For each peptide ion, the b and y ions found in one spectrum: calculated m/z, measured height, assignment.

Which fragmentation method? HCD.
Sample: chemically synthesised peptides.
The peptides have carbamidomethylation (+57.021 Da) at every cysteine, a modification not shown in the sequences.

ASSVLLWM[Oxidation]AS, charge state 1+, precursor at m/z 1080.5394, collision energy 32
159.076=11 = b2; 246.108=13 = b3; 324.122=89 = y3; 345.177=68 = b4; 458.261=100 = b5;
510.202=78 = y4; 571.345=51 = b6; 623.286=10 = y5; 736.370=6 = y6; 757.424=53 = b7;
904.460=19 = b8; 975.497=6 = b9

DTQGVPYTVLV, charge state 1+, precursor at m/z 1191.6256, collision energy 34
217.082=7 = b2; 231.170=18 = y2; 345.140=7 = b3; 402.162=100 = b4; 431.286=4 = y4;
501.230=26 = b5; 598.283=2 = b6; 691.403=47 = y6; 761.346=2 = b7; 862.394=6 = b8;
961.463=2 = b9

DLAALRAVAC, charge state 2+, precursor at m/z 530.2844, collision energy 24
179.048=79 = y1; 229.118=73 = b2; 250.086=100 = y2; 300.155=44 = b3; 349.154=4 = y3;
356.211=2 = b7++; 371.193=22 = b4; 380.710=2 = y7++; 405.745=3 = b8++; 416.229=18 = y8++;
420.191=4 = y4; 441.264=3 = b9++; 472.771=1 = y9++; 484.277=3 = b5; 576.292=27 = y5;
640.378=9 = b6; 689.376=45 = y6; 711.415=10 = b7; 760.413=64 = y7; 810.483=89 = b8;
831.451=99 = y8; 881.520=55 = b9

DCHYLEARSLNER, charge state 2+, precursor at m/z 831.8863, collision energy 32
175.119=27 = y1; 276.065=1 = b2; 304.162=2 = y2; 413.124=24 = b3; 418.204=2 = y3;
423.233=3 = y7++; 531.289=2 = y4; 576.187=13 = b4; 618.321=7 = y5; 625.828=4 = y10++;
689.271=6 = b5; 694.357=10 = y11++; 744.830=1 = b12++; 774.373=100 = y12++; 818.314=7 = b6;
845.459=8 = y7; 889.351=1 = b7; 974.501=1 = y8; 1045.452=2 = b8; 1087.585=1 = y9;
1359.611=1 = b11; 1488.654=2 = b12

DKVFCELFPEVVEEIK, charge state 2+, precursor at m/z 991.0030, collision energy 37
147.113=44 = y1; 244.129=100 = b2; 260.197=49 = y2; 343.198=96 = b3; 389.239=19 = y3;
490.266=28 = b4; 518.282=50 = y4; 520.250=3 = b8++; 568.776=2 = b9++; 617.350=42 = y5;
633.297=4 = b10++; 650.297=9 = b5; 716.419=24 = y6; 732.366=2 = b12++; 779.339=14 = b6;
845.461=4 = y7; 892.423=16 = b7; 942.514=89 = y8; 1039.492=34 = b8; 1089.583=22 = y9;
1136.544=2 = b9; 1202.667=10 = y10; 1265.587=15 = b10; 1331.709=6 = y11; 1364.656=7 = b11;
1463.724=1 = b12; 1491.740=6 = y12; 1638.808=4 = y13

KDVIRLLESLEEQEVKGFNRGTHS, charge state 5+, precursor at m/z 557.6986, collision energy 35
106.050=92 = y1; 243.109=48 = y2; 244.129=20 = b2; 335.174=12 = y9+++; 343.198=8 = b3;
368.197=16 = y10+++; 401.178=8 = y4; 438.210=56 = y8++; 453.897=8 = y12+++; 484.300=32 = b8++;
496.911=12 = y13+++; 502.257=100 = y9++; 527.816=40 = b9++; 551.791=60 = y10++; 584.358=52 = b10++;
616.313=44 = y11++; 648.880=56 = b11++; 671.322=40 = y6; 680.342=24 = y12++; 705.388=12 = b18+++;
713.401=32 = b12++; 743.402=20 = b19+++; 744.863=40 = y13++; 777.430=12 = b13++; 809.384=52 = y14++;
814.763=12 = y21+++; 841.952=12 = b14++; 875.412=60 = y8; 1003.507=20 = y9; 1054.625=12 = b9;
1167.710=8 = b10

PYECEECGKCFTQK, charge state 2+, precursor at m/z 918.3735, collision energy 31
147.113=14 = y1; 261.123=90 = b2; 275.171=37 = y2; 376.219=57 = y3; 390.166=100 = b3;
523.287=33 = y4; 550.197=29 = b4; 679.239=35 = b5; 683.318=61 = y5; 723.794=38 = y11++;
781.291=11 = b12++; 788.315=97 = y12++; 808.282=45 = b6; 811.413=20 = y6; 845.321=26 = b13++;
868.435=57 = y7; 869.847=73 = y13++; 968.312=23 = b7; 1025.334=11 = b8; 1028.465=79 = y8;
1153.429=24 = b9; 1157.508=64 = y9; 1286.550=47 = y10; 1446.581=79 = y11; 1460.528=25 = b11;
1561.576=22 = b12; 1575.624=41 = y12

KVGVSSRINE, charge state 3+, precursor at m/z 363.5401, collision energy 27
148.060=63 = y1; 228.171=22 = b2; 285.192=73 = b3; 357.716=73 = b7++; 384.261=71 = b4;
414.259=26 = b8++; 471.280=100 = b9++; 531.289=14 = y4; 618.321=37 = y5; 705.353=33 = y6

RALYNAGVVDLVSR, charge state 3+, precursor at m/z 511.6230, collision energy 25
175.119=3 = y1; 262.151=9 = y2; 309.672=7 = b5++; 341.230=4 = b3; 344.703=12 = y6++;
345.190=21 = b6++; 361.219=21 = y3; 373.701=18 = b7++; 423.235=9 = b8++; 472.769=1 = b9++;
474.303=31 = y4; 504.293=7 = b4; 530.283=2 = b10++; 589.330=80 = y5; 618.336=28 = b5;
688.399=100 = y6; 746.394=86 = b7; 787.467=12 = y7; 844.489=21 = y8; 845.463=64 = b8;
944.531=1 = b9; 1059.558=6 = b10

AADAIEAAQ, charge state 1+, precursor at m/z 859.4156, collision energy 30
143.081=5 = b2; 147.076=29 = y1; 218.114=23 = y2; 258.108=50 = b3; 289.151=6 = y3;
329.146=100 = b4; 418.193=14 = y4; 442.230=28 = b5; 571.272=35 = b6; 642.309=27 = b7;
713.346=15 = b8

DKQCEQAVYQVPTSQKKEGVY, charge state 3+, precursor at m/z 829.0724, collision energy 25
182.081=6 = y1; 244.129=15 = b2; 281.150=1 = y2; 372.188=11 = b3; 395.163=1 = b6++;
430.682=9 = b7++; 467.214=2 = y4; 469.751=3 = y8++; 480.216=16 = b8++; 532.218=5 = b4;
561.748=21 = b9++; 568.801=100 = y10++; 595.309=5 = y5; 618.335=15 = y11++; 625.777=33 = b10++;
661.261=6 = b5; 675.311=23 = b11++; 682.364=6 = y12++; 723.404=5 = y6; 763.896=15 = y13++;
789.320=7 = b6; 813.430=5 = y14++; 848.949=8 = y15++; 851.462=3 = y7; 860.357=16 = b7;
912.978=6 = y16++; 938.494=6 = y8; 959.425=39 = b8; 977.499=6 = y17++; 1010.002=2 = b17++;
1039.542=5 = y9; 1057.515=13 = y18++; 1074.523=1 = b18++; 1121.544=11 = y19++; 1122.488=16 = b9;
1136.595=73 = y10; 1152.568=1 = b20++; 1235.663=4 = y11; 1250.547=11 = b10; 1349.615=8 = b11

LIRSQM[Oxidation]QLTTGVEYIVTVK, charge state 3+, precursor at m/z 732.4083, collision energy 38
147.113=79 = y1; 227.175=20 = b2; 246.181=28 = y2; 299.687=16 = b5++; 347.229=71 = y3;
373.205=54 = b6++; 383.277=27 = b3; 437.234=28 = b7++; 446.297=66 = y4; 470.309=20 = b4;
493.776=12 = b8++; 559.381=38 = y5; 598.367=78 = b5; 722.445=34 = y6; 745.403=84 = b6;
851.487=54 = y7; 873.461=100 = b7; 950.556=16 = y8; 986.545=25 = b8; 1007.577=29 = y9;
1087.593=16 = b9; 1108.625=28 = y10; 1209.672=12 = y11

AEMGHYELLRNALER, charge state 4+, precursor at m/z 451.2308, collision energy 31
175.119=16 = y1; 201.087=20 = b2; 304.162=2 = y2; 379.717=3 = y6++; 417.246=2 = y3;
436.259=8 = y7++; 471.925=77 = y11+++; 488.283=2 = y4; 490.932=52 = y12+++; 492.801=19 = y8++;
534.612=75 = y13+++; 557.322=36 = y9++; 577.626=9 = y14+++; 602.326=5 = y5; 638.854=100 = y10++;
707.383=14 = y11++; 735.894=48 = y12++; 801.414=2 = y13++

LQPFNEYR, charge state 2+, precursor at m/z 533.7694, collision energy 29
175.119=1 = y1; 242.150=21 = b2; 338.182=4 = y2; 413.198=32 = y6++; 581.268=6 = y4;
728.336=6 = y5; 825.389=100 = y6